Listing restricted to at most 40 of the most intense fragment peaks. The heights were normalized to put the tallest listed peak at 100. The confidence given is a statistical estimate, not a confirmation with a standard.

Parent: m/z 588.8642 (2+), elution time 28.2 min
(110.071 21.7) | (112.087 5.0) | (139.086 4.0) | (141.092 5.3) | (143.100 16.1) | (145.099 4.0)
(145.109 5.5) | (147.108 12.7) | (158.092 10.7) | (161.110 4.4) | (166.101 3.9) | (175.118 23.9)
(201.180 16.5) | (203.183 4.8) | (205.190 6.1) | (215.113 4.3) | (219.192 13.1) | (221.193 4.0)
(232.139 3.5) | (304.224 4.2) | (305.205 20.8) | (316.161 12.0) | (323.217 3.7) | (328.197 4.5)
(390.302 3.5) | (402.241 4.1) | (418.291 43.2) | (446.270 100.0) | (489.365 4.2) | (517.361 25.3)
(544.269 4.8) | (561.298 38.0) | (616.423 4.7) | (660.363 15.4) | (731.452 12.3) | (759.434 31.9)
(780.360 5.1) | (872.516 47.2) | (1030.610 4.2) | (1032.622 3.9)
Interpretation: (+304.21)-IVVN(+0.98)LTGR - confident
Modifications: an iTRAQ 8-plex tag on the N-terminus and deamidation on N4 | Calculated mass: 1175.7181 Da | Precursor mass error: -3.6 ppm | Explained intensity: 61% | Bonds covered: 6 of 7 | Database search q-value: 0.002 | Measured neutral mass: 1175.714 Da | Residues the ladder does not order: L5-T6
Identified fragments:
(110.071 21.7) ? | (112.087 5.0) imm(R-NH3) | (139.086 4.0) ? | (141.092 5.3) ? | (143.100 16.1) ? | (145.099 4.0) ?
(145.109 5.5) ? | (147.108 12.7) ? | (158.092 10.7) y1-NH3 | (161.110 4.4) ? | (166.101 3.9) ? | (175.118 23.9) y1
(201.180 16.5) ? | (203.183 4.8) ? | (205.190 6.1) ? | (215.113 4.3) y2-NH3 | (219.192 13.1) ? | (221.193 4.0) ?
(232.139 3.5) y2 | (304.224 4.2) ? | (305.205 20.8) ? | (316.161 12.0) y3-NH3 | (323.217 3.7) ? | (328.197 4.5) ?
(390.302 3.5) a1 | (402.241 4.1) ? | (418.291 43.2) b1 | (446.270 100.0) y4 | (489.365 4.2) a2 | (517.361 25.3) b2
(544.269 4.8) y5-NH3 | (561.298 38.0) y5 | (616.423 4.7) b3 | (660.363 15.4) y6 | (731.452 12.3) b4 | (759.434 31.9) y7
(780.360 5.1) ? | (872.516 47.2) ? | (1030.610 4.2) ? | (1032.622 3.9) ?

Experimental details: Digestion protease: trypsin. The spectra were recorded on Q Exactive.